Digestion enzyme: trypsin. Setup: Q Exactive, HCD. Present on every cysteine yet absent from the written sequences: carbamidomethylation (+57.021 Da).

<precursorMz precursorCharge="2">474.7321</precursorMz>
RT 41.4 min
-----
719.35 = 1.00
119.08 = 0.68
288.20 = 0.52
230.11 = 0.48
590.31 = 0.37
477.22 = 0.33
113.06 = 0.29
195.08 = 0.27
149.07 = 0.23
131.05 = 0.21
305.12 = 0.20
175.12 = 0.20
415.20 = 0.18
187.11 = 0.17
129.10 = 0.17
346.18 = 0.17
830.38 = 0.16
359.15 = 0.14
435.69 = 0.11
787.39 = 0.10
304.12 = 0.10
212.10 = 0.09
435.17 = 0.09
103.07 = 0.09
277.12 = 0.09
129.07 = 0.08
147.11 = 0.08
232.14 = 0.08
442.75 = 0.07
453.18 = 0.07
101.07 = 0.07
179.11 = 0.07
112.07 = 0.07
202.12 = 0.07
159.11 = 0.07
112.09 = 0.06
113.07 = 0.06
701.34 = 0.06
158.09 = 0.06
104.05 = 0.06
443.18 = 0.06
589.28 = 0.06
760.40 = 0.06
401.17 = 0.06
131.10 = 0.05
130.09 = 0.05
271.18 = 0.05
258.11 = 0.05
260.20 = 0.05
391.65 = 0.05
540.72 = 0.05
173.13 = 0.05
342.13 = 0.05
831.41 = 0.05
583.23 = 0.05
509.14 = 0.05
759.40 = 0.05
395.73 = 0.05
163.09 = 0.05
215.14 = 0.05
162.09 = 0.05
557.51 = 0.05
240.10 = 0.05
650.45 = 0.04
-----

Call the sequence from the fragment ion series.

For precursor m/z 474.7321 and charge 2+: neutral mass 947.450 Da.

Reading from the C-terminal end, the y series starts at water plus a proton (19.018):
y1 175.12: +156.10 = R
y2 232.14: +57.02 = G
y3 346.18: +114.04 = N
y4 477.22: +131.04 = M
y5 590.31: +113.09 = L/I
y6 719.35: +129.04 = E
End of the y ladder to MH+: 229.11 = tentatively Q + T, order unknown

b series, N-terminal residue first, counted from a proton (1.007):
b2 230.11: +229.10 = tentatively Q + T, order unknown
b3 359.15: +129.04 = E

What the steps support is <gap 229.10>ELMNGR; they leave the rest open. L stands for leucine or isoleucine, which have the same mass.

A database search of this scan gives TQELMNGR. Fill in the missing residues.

229.10 Da is TQ, whose residues add up to 229.106.
Total: 947.449 Da calculated, 947.450 Da from the precursor.

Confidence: 0.99
Fragment annotation:
  719.35 y6
  230.11 b2
  590.31 y5
  477.22 y4
  175.12 y1
  415.20 y7-H2O 2+
  346.18 y3
  830.38 y7-NH3
  359.15 b3
  212.10 b2-H2O
  232.14 y2
  101.07 Imm-Q
  202.12 a2
  112.09 Imm-R-NH3
  701.34 y6-H2O
  158.09 y1-NH3
  104.05 Imm-M
  258.11 internal QE
  342.13 b3-NH3
  240.10 internal QE-H2O